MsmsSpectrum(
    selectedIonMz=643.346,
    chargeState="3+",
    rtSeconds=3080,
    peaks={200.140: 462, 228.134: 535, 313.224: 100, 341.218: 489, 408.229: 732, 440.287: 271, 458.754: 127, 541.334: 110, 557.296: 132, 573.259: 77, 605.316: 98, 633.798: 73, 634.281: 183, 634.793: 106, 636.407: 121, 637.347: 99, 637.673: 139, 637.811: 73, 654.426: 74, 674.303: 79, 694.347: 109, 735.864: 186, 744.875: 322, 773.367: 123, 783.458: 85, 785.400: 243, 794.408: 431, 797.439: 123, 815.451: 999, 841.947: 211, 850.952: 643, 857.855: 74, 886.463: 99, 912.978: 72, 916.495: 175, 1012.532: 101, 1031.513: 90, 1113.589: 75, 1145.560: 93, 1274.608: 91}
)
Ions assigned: 815.451: y7 | 408.229: y7²⁺ | 850.952: y15²⁺ | 228.134: b2 | 341.218: b3 | 200.140: a2 | 794.408: y14²⁺ | 744.875: y13²⁺ | 440.287: b4 | 785.400: y14-H2O²⁺ | 841.947: y15-H2O²⁺ | 735.864: y13-H2O²⁺ | 916.495: y8 | 637.673: precursor-NH3³⁺ | 458.754: y8²⁺ | 797.439: y7-H2O | 636.407: b6-H2O | 541.334: b5 | 694.347: y12²⁺ | 1012.532: b9 | 313.224: a3 | 637.347: precursor-H2O³⁺ | 605.316: y5 | 1145.560: y10 | 1274.608: y11 | 783.458: b7 | 1113.589: b10 | 654.426: b6 | 637.811: y11²⁺
Best candidate: NLLVTIENDTPLEELSK - very high
Modifications: none
Molecular formula: C84H142N20O31
Calculated monoisotopic mass: 1927.0150 Da
Explained intensity: 87%
Neutral mass: 1927.016 Da
Residues whose order the peaks leave open: N1-L2, N8-D9, P11-L12, E13-K17

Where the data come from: Sample details: run type: standard. Fragmented by HCD. Source: synthetic peptides.